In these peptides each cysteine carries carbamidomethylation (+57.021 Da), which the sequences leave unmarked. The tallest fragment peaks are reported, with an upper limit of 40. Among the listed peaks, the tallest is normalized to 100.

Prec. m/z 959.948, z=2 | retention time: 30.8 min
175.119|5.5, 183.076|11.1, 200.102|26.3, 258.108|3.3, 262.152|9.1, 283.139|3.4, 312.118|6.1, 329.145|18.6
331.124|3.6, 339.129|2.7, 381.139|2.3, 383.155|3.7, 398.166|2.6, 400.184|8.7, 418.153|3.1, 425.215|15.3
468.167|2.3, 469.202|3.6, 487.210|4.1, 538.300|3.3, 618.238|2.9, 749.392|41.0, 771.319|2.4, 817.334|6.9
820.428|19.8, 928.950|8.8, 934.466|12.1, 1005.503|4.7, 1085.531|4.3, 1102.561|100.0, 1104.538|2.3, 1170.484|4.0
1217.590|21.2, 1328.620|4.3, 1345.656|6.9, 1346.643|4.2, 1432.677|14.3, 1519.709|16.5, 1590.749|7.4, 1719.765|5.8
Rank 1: AQEASSQDPANAPNIYSR
Match probability: 99%
Calculated mass: 1917.8817 Da
Explained intensity: 93%
Backbone bonds with an ion: 15 of 17
Protein: Uncharacterized protein (ASPBRDRAFT_119451, A0A1L9USW0)
Species: Aspergillus brasiliensis
Precursor neutral mass: 1917.881 Da
Residues whose order the peaks leave open: A1-Q2, P13-N14
What each peak is:
175.119	y1
183.076	b2-NH3
200.102	b2
258.108	internal-QE
262.152	y2
283.139	internal-PAN
312.118	b3-NH3
329.145	b3
331.124	internal-SQD
383.155	b4-NH3
398.166	internal-DPAN
400.184	b4
418.153	internal-SSQD
425.215	y3
469.202	b5-H2O
487.210	b5
538.300	y4
749.392	y6
817.334	b8
820.428	y7
934.466	y8
1005.503	y9
1085.531	y10-NH3
1102.561	y10
1170.484	b12
1217.590	y11
1328.620	y12-NH3
1345.656	y12
1432.677	y13
1519.709	y14
1590.749	y15
1719.765	y16

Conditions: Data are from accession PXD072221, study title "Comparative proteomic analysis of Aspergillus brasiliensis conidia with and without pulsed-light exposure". Material from Aspergillus brasiliensis CBS 101740 was analysed. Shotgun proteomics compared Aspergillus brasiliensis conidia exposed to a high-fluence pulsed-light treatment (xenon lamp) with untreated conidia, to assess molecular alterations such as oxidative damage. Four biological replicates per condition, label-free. Conditions of this sample: strain: CBS 101740; material: conidia; treatment: untreated control; dose: 0 J/cm2. The peptides come from proteins digested with trypsin. Which instrument? Q Exactive HF.